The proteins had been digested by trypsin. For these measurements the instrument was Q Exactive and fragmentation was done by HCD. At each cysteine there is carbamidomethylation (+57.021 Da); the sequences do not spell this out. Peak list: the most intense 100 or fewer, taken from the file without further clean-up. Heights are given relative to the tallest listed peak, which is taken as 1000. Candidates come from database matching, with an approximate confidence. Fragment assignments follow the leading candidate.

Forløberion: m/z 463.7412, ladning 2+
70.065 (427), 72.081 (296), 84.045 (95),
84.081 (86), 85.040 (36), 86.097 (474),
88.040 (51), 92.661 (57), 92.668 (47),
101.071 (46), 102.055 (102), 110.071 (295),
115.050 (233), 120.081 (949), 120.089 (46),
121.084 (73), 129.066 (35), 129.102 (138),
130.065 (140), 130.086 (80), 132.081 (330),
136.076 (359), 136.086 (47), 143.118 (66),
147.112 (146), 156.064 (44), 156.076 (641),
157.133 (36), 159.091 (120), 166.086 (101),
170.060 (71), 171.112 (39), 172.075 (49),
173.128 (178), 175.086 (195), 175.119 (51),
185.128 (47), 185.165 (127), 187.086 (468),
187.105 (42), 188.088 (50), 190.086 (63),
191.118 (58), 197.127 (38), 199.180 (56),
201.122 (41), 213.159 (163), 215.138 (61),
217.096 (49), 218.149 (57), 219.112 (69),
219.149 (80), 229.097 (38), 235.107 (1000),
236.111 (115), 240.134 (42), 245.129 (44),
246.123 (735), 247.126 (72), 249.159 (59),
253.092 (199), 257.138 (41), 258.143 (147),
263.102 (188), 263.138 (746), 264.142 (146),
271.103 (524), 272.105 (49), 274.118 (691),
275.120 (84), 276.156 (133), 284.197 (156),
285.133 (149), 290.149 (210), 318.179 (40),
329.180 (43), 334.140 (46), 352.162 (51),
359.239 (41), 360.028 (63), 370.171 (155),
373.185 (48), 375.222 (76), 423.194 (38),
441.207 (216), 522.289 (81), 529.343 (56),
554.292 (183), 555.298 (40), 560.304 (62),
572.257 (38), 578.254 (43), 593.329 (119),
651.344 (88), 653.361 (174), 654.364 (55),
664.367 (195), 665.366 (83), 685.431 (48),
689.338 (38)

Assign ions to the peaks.
246.12 a_2 | 274.12 b_2 | 156.08 y_1 | 271.10 y_2 | 86.10 imm L/I | 72.08 imm V | 110.07 imm H | 441.21 y_4 | 253.09 y_2-H2O | 554.29 y_5 | 653.36 y_6 | 284.20 int. VLA | 370.17 y_3 | 159.09 imm W | 275.12 b_2 iso1 | 247.13 a_2 iso1 | 654.36 y_6 iso1 | 88.04 imm D | 352.16 y_3-H2O | 272.11 y_2 iso1 | 373.19 b_3 | 555.30 y_5 iso1 | 318.18 y_6-H2O²⁺ | 423.19 y_4-H2O

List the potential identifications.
{"SWVLAVDH": "very high, 99%"}